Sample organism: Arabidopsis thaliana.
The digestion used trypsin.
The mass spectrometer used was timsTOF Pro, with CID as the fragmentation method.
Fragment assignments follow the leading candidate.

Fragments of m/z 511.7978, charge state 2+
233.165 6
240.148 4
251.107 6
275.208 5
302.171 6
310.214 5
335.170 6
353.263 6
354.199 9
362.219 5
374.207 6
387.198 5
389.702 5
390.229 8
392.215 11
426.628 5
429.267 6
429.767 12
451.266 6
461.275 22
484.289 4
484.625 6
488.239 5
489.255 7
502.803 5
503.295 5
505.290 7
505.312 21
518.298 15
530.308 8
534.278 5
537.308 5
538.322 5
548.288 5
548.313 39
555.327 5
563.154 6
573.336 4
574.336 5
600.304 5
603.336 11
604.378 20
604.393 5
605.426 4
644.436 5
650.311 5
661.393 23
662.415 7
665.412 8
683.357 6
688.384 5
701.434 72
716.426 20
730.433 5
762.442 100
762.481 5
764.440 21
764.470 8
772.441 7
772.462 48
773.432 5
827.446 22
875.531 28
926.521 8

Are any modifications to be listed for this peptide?
No.

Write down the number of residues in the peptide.
Its length is 9 residues.

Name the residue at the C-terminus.
Lysine, i.e. K.

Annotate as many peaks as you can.
- y_2, 275.21
- y_4, 461.28
- y_5, 548.31
- y_6, 661.39
- y_7, 762.44
- y_8, 875.53
- y_5-H2O, 530.31
- y_8-H2O²⁺, 429.27
- a_2, 233.17
- p-H2O²⁺, 502.80
- p-NH3²⁺, 503.30
- int(TLS), 302.17

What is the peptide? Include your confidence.
FLTLSGEKK
Estimated confidence: confident

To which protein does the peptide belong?
5-formyltetrahydrofolate cyclo-ligase-like protein COG0212 (COG0212, Q9SRE0), residues 157 to 165 (other genes whose proteins hold it: 1).